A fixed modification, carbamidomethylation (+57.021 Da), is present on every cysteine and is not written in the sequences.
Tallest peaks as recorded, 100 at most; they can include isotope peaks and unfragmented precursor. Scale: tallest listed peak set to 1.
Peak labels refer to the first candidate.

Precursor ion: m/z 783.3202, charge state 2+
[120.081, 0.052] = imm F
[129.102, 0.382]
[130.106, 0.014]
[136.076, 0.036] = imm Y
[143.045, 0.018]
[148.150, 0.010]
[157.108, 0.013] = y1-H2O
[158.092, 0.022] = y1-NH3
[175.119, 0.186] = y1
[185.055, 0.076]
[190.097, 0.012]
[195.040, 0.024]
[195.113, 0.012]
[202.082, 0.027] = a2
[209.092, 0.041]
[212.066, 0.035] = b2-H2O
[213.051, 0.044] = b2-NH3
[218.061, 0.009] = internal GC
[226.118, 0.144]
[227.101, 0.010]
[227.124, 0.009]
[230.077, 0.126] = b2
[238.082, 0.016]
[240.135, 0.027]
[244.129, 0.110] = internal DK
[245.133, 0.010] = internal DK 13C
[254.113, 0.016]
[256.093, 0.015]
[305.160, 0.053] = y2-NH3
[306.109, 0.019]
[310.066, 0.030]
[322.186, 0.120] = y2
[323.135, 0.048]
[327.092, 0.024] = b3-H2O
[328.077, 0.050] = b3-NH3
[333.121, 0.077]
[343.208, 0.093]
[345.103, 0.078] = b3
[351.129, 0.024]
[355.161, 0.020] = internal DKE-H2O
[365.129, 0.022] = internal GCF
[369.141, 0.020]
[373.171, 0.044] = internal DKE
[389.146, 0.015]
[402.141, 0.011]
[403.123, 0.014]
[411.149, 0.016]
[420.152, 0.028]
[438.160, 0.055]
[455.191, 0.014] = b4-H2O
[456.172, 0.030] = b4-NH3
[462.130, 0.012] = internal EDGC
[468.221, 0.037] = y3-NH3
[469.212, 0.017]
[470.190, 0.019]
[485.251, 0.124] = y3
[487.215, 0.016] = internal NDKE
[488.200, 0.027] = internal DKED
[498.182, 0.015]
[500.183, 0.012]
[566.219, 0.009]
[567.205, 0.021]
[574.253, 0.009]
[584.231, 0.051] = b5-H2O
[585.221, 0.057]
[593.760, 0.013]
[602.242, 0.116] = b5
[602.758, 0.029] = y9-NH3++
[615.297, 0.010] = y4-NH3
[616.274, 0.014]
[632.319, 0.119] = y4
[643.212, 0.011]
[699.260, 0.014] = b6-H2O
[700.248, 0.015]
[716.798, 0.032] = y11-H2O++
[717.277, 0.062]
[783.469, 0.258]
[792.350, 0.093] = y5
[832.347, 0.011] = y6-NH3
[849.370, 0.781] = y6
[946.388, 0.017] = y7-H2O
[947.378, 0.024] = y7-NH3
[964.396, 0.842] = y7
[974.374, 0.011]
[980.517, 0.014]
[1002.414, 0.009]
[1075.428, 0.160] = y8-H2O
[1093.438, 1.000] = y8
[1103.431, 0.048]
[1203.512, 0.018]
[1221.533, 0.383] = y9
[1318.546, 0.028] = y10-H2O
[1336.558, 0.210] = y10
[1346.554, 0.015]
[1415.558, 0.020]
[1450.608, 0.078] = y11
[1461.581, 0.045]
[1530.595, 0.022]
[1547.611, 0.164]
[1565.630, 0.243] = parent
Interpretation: DNDKEDGCFYFR
Est. probability: 0.99
Other candidates: -
Formula: C67H92N18O24S | Theoretical neutral mass: 1564.6253 Da | Intensity explained: 72% | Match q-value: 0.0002 | Observed mass: 1564.626 Da | Stretches of unproven order: none

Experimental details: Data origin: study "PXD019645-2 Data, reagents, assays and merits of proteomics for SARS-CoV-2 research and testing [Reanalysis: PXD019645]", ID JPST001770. Proteins were cut into peptides with trypsin. What were the spectra measured on? Orbitrap Fusion Lumos.